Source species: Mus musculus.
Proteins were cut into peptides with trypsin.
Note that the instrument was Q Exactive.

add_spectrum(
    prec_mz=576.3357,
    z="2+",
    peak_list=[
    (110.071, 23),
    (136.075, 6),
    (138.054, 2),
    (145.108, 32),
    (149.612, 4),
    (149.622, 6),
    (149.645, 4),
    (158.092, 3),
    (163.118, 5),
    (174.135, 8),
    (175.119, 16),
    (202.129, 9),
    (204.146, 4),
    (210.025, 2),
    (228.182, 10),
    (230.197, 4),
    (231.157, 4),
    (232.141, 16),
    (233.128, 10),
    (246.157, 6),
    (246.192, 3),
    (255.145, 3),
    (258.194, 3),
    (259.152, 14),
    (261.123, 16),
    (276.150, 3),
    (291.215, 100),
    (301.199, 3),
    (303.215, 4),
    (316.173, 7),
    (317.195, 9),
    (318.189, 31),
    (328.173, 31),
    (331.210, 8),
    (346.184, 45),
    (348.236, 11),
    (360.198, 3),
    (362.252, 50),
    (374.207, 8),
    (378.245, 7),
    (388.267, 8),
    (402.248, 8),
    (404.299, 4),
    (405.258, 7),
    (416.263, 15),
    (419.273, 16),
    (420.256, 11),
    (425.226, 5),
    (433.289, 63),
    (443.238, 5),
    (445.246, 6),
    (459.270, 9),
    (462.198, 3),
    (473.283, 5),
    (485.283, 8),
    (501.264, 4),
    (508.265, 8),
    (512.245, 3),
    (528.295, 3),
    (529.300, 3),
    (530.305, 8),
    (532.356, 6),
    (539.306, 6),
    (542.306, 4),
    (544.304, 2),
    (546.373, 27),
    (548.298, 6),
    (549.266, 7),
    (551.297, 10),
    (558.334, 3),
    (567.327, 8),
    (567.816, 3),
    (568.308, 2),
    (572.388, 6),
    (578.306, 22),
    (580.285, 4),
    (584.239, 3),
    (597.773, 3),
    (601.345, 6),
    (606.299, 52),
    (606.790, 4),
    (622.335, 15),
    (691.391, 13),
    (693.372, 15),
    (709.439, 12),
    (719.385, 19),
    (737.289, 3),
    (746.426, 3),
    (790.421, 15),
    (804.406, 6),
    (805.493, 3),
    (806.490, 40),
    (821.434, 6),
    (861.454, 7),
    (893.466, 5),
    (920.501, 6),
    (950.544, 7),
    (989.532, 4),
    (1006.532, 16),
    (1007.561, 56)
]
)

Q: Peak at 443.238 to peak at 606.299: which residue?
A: Gap of 163.061 observed, consistent with residue mass 163.063 for tyrosine (Y).

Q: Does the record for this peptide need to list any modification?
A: Yes. On the peptide: an iTRAQ 4-plex tag on the N-terminus and an iTRAQ 4-plex tag on K9.

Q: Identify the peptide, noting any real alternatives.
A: {"[iTRAQ4plex]-GGSPYIAAK[iTRAQ4plex]": "99%"}

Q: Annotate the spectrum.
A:
291.215  y1
433.289  y3
606.299  b5
362.252  y2
346.184  b3
806.490  y6
145.108  intact tag
328.173  b3-H2O
318.189  a3
546.373  y4
578.306  a5
719.385  b6
261.123  internal-PY
790.421  b7
416.263  y3-NH3
259.152  b2
691.391  a6
709.439  y5
233.128  internal-PY-CO
202.129  b1
567.327  parent-H2O++
374.207  internal-PYI
174.135  a1
861.454  b8
950.544  y8
136.075  imm(Y)
445.246  internal-PYIA
443.238  b4
425.226  b4-H2O
231.157  a2

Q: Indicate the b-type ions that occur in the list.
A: b1, b2, b3, b4, b5, b6, b7 and b8.